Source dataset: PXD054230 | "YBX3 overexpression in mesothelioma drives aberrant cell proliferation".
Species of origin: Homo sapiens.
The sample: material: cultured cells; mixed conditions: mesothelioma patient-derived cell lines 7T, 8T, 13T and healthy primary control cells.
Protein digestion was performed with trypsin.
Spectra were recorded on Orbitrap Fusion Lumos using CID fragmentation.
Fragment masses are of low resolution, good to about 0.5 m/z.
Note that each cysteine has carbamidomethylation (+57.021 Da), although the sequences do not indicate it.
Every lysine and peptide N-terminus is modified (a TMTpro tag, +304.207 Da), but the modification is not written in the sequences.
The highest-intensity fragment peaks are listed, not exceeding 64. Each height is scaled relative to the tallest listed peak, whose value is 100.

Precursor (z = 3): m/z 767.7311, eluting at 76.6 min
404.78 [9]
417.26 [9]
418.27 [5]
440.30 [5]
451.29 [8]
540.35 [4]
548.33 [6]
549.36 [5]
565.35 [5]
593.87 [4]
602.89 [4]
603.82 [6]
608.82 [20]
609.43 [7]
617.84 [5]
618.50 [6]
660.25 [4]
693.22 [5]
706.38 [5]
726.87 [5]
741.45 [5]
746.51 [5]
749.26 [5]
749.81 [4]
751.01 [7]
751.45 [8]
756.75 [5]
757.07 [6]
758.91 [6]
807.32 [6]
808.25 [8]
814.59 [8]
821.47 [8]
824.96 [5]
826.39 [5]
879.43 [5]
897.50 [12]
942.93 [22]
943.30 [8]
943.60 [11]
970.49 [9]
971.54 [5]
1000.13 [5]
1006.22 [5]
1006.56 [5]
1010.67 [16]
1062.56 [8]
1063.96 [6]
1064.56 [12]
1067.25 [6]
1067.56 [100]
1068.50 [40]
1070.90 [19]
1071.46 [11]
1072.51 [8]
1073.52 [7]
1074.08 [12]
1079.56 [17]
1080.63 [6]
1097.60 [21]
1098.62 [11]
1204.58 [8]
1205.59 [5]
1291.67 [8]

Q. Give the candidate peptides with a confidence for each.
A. ISAYSALSHPYFQDLER
Estimated confidence: 0.99

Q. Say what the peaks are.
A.
y8 1067.56
y8+i 1068.50
b14²⁺ or y16²⁺ 942.93
b8 1097.60
b9-H2O²⁺ 608.82
b8-H2O 1079.56
b7 1010.67
b6 897.50
b8+i 1098.62
y7 970.49
y3 417.26
y10 1291.67
y9 1204.58
b12²⁺ 821.47
a3 548.33
b8-H2O+i 1080.63
y7+i 971.54
b9²⁺ 617.84
y9+i 1205.59
b5 826.39
y9²⁺ 602.89
b8-H2O²⁺ 540.35

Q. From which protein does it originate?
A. Cyclin-dependent kinase 6 (CDK6, Q00534), residues 289 to 305.